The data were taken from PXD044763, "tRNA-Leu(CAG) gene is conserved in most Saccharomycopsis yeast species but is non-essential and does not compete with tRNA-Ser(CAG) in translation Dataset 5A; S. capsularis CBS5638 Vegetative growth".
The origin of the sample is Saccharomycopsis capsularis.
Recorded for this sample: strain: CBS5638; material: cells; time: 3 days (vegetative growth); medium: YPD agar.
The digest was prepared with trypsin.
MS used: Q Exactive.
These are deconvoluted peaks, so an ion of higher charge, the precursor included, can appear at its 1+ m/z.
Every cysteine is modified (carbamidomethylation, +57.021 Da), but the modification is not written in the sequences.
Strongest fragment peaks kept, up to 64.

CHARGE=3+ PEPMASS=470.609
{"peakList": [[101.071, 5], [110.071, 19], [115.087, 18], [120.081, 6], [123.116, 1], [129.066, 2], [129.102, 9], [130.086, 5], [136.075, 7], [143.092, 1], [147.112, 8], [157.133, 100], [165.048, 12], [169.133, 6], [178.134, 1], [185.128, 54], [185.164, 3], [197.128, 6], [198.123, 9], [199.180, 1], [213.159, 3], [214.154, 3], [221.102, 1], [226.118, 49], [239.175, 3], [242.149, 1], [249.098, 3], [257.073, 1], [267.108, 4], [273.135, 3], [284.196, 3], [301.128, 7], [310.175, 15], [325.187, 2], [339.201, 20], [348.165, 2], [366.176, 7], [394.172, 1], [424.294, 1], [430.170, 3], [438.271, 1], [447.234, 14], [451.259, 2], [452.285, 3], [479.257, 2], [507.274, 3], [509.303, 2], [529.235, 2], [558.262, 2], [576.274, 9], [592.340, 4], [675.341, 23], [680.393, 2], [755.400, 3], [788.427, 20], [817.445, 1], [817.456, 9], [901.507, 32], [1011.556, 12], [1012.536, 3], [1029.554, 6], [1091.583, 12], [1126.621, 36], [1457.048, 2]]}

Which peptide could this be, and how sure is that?
  AGAIFQSLLAKYK, 0.98

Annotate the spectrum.
a_2 = 101.071, F immonium = 120.081, b_2 = 129.066, y_1-H2O = 129.102, y_1-NH3 = 130.086, Y immonium = 136.075, y_1 = 147.112, int. GAI = 242.149, y_2 = 310.175, y_3 = 438.271, y_4 = 509.303, b_7 = 675.341, b_8 = 788.427, b_9 = 901.507